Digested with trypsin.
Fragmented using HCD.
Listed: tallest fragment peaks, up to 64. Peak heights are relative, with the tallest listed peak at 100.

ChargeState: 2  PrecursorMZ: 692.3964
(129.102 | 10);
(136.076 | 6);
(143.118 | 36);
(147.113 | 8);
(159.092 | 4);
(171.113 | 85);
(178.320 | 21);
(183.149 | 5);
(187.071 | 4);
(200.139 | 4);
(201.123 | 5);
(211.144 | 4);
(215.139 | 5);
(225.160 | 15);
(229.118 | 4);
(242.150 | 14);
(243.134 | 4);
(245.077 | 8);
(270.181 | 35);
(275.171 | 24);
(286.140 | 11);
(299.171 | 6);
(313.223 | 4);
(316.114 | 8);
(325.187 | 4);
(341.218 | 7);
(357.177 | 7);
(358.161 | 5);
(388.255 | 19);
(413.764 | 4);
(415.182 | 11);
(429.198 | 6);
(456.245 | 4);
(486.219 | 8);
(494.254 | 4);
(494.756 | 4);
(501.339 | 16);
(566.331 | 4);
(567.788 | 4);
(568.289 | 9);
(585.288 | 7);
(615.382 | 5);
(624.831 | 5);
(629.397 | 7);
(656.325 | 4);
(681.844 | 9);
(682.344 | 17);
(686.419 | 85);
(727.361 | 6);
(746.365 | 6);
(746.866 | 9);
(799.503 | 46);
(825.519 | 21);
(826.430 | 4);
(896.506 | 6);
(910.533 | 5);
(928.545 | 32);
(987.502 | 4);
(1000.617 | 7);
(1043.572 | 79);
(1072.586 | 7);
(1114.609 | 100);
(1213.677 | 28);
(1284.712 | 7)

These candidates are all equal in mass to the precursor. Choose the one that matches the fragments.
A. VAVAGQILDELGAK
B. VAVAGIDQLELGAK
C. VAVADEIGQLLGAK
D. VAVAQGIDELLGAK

It is C, VAVADEIGQLLGAK. Matched b and y ions: 10 for A, 10 for B, 17 for C and 11 for D.

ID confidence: very high, 99%
Peak labels: 129.102 (y1-H2O), 143.118 (a2), 147.113 (y1), 171.113 (b2), 187.071 (int(AD)), 200.139 (y2-H2O), 201.123 (y2-NH3), 215.139 (int(EI-CO)), 242.150 (int(QL)), 243.134 (int(EI)), 245.077 (int(DE)), 270.181 (b3), 275.171 (y3), 286.140 (int(VAD)), 299.171 (int(IGQ)), 313.223 (a4), 316.114 (int(ADE)), 341.218 (b4), 357.177 (int(AVAD)), 358.161 (int(DEI)), 388.255 (y4), 415.182 (int(VADE)), 429.198 (int(ADEI)), 456.245 (b5), 501.339 (y5), 585.288 (b6), 629.397 (y6), 686.419 (y7), 799.503 (y8), 910.533 (y9-H2O), 928.545 (y9), 1043.572 (y10), 1114.609 (y11), 1213.677 (y12), 1284.712 (y13)